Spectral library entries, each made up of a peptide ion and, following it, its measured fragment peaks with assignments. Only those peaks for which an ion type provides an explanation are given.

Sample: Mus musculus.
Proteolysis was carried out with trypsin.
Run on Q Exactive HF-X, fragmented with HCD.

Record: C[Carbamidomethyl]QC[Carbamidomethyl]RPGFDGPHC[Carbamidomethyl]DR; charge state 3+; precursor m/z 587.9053
101.07 13 imm(Q)
110.07 23 imm(H)
120.08 15 imm(F)
133.04 42 a1
175.12 57 y1
289.10 10 b2
294.12 49 y4(2+)
342.65 30 y5(2+)
371.16 100 y6(2+)
428.67 13 y7(2+)
450.18 31 y3
579.25 64 y10(2+)
581.90 39 p-H2O(3+)
582.23 70 p-NH3(3+)
684.30 15 y5
737.31 54 y12(2+)
741.30 35 y6
792.83 14 y13-NH3(2+)
801.33 19 y13(2+)
856.34 16 y7
1021.41 63 b8
1078.43 16 b9
Certainty: 99%

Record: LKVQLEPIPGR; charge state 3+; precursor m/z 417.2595
102.06 13 imm(E)
165.10 13 y3(2+)
175.12 22 y1
183.15 21 int. PI-CO
211.14 6 int. PI
215.14 7 int. LE-CO
227.10 6 int. EP
228.13 8 int. VQ
232.14 5 y2
242.19 7 b2
243.13 8 int. LE
270.17 6 y5(2+)
312.17 12 y3-NH3
329.19 100 y3
340.19 3 int. LEP
341.22 4 int. VQL
356.22 5 b6(2+)
404.75 4 b7(2+)
442.28 4 y4
452.29 6 b4-NH3
469.31 7 b4
539.33 63 y5
565.37 4 b5-NH3
582.40 6 b5
694.42 3 b6-NH3
711.44 13 b6
808.50 5 b7
Certainty: 98%

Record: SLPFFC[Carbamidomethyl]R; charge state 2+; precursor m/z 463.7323
120.08 34 imm(F)
158.09 7 y1-NH3
173.13 100 a2
175.12 22 y1
201.12 23 b2
363.67 69 y5(2+)
482.22 47 y3
629.29 52 y4
726.34 64 y5
Certainty: 95%